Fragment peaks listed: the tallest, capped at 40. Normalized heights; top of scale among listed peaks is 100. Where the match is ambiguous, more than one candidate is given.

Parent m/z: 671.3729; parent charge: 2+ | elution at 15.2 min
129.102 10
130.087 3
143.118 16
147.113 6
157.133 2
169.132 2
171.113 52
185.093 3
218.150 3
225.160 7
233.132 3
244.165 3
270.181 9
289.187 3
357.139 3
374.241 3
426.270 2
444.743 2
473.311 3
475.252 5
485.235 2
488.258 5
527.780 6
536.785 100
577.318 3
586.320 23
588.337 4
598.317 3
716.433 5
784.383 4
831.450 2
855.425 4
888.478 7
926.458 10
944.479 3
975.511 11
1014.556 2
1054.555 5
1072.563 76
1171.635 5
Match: AVVPSGDKIGEAAK
Match confidence: near certain, 99%
PTMs: none | Precursor mass error: +0.9 ppm | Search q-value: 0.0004 | Termini: one end was not made by the enzyme | Order taken from the database: A1-V2, G10-E11
Explained peaks:
129.102 10 y1-H2O
130.087 3 y1-NH3
143.118 16 a2
147.113 6 y1
157.133 2 unassigned
169.132 2 unassigned
171.113 52 b2
185.093 3 internal PS
218.150 3 y2
225.160 7 unassigned
233.132 3 unassigned
244.165 3 unassigned
270.181 9 b3
289.187 3 y3
357.139 3 internal PSGD
374.241 3 unassigned
426.270 2 unassigned
444.743 2 y9++
473.311 3 unassigned
475.252 5 y5
485.235 2 internal PSGDK
488.258 5 y10++
527.780 6 y11-H2O++
536.785 100 y11++
577.318 3 y12-H2O++
586.320 23 y12++
588.337 4 y6
598.317 3 b13++
716.433 5 y7
784.383 4 unassigned
831.450 2 y8
855.425 4 unassigned
888.478 7 y9
926.458 10 unassigned
944.479 3 unassigned
975.511 11 y10
1014.556 2 unassigned
1054.555 5 y11-H2O
1072.563 76 y11
1171.635 5 y12

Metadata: Enzyme used for proteolysis: trypsin. Tandem mass spectra were obtained by HCD.